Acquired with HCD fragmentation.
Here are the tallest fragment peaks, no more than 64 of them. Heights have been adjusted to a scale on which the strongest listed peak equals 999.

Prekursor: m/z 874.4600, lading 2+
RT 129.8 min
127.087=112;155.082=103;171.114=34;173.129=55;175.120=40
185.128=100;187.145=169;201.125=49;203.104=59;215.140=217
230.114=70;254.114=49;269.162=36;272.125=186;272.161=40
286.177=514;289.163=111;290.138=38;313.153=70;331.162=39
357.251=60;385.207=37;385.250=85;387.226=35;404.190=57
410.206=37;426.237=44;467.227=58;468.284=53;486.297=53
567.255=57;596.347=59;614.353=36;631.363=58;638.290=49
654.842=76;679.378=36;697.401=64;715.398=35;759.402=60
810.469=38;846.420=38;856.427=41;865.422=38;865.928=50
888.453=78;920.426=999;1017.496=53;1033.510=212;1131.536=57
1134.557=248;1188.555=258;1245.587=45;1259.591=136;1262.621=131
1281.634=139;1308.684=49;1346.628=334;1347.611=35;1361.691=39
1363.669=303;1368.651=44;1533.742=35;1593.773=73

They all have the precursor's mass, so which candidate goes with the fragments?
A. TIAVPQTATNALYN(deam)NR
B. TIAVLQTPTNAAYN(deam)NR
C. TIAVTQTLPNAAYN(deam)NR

C, i.e. TIAVTQTLPNAAYN(deam)NR. Counting the matched b and y ions gives 10 for A, 10 for B and 16 for C.

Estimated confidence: high, 95%
Ion assignments: int AV 171.114, int VT-CO 173.129, y_1 175.120, int IA 185.128, a_2 187.145, int VT 201.125, b_2 215.140, int TQ 230.114, int AVT 272.161, b_3 286.177, y_2 289.163, int TQT-H2O 313.153, int TQT 331.162, a_4 357.251, b_4 385.250, y_3 404.190, int TLPN 426.237, b_5-H2O 468.284, b_5 486.297, y_4 567.255, b_6-H2O 596.347, b_6 614.353, y_5 638.290, b_7 715.398, b_8-H2O 810.469, y_8 920.426, y_9 1033.510, y_10 1134.557, y_11-NH3 1245.587, y_11 1262.621, y_12-NH3 1346.628, y_12 1363.669